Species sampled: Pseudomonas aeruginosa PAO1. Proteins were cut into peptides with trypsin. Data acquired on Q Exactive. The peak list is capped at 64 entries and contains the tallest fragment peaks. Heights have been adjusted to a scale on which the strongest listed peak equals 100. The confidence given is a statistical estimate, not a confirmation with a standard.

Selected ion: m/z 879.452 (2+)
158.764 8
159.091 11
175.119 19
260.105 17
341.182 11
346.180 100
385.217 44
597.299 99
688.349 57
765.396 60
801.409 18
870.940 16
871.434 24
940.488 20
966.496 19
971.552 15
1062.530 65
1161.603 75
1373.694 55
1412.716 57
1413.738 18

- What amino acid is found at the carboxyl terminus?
  Arginine (R).

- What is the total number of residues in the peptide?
  15 amino acid residues.

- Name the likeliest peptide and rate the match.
  - LDRPDVPFPLFDNGR - confident, 99%

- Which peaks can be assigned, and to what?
  y3+ 346.180; b5+ 597.299; y10+ 1161.603; y9+ 1062.530; y13++ 765.396; b12+ 1412.716; y12+ 1373.694; b3+ 385.217; prec-NH3++ 13C 871.434; b8+ 940.488; y1+ 175.119; prec-NH3++ 870.940

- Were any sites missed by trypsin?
  No, none.

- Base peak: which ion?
  Ion: y3+. m/z: 346.180. Corresponds to the last 3 residues (NGR), charge 1+.

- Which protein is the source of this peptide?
  Membrane protein insertase YidC (yidC, Q9HT06), residues 112 to 126.